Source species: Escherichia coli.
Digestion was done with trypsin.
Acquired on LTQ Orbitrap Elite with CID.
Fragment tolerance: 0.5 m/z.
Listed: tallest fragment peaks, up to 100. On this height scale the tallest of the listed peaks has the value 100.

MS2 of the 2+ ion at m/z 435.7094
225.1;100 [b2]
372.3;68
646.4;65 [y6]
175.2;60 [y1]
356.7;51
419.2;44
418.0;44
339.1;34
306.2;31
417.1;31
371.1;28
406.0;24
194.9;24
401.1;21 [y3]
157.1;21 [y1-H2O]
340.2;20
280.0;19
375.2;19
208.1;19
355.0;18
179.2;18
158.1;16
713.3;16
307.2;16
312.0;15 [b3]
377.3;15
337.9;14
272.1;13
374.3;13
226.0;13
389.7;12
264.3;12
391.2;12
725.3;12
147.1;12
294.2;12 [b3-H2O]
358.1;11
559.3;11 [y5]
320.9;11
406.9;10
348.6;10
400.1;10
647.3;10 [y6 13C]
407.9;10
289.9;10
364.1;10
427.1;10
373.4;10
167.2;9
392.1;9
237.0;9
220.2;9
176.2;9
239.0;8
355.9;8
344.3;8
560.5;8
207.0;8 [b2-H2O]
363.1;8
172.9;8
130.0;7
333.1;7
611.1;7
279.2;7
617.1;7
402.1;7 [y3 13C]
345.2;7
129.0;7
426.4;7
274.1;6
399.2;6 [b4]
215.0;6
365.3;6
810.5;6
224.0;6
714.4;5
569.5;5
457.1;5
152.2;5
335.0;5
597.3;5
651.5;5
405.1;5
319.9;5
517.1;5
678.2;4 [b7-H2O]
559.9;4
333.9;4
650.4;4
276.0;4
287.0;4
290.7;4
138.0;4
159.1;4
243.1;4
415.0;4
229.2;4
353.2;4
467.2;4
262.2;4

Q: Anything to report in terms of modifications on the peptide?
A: No, none to report.

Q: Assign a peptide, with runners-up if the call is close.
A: SHSSAPER
ID confidence: very strong, 98%

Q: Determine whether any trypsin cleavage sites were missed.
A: No, none.

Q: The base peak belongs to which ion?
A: The peak at m/z 225.1 is b2: the first 2 residues (SH), charge 1+.

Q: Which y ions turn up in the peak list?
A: y1, y3, y5 and y6.

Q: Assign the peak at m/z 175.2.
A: The peak at m/z 175.2 is the ion y1, which here means the last residue (R), charge 1+.